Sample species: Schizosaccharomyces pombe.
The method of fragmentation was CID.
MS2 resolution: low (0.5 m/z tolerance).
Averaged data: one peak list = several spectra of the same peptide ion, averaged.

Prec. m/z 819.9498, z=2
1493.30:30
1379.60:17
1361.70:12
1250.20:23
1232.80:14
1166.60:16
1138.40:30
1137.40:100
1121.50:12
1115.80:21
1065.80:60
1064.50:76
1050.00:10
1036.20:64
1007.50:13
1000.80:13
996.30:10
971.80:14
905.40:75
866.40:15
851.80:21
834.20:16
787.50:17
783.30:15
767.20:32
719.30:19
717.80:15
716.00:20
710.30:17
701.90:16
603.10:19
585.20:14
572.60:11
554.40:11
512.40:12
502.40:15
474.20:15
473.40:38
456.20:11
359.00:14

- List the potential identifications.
  FAGLLTMADFVNVIK (0.99)

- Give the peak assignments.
  - y10, 1137.40
- y8, 905.40
- y9, 1036.20
- y4, 473.40
- y10 iso1, 1138.40
- b6, 603.10
- y6, 719.30
- b13, 1379.60
- b11, 1166.60
- y7, 834.20
- y13-H2O++, 701.90
- b5, 502.40
- b6-H2O, 585.20
- y3, 359.00
- b13-H2O, 1361.70
- y4-NH3, 456.20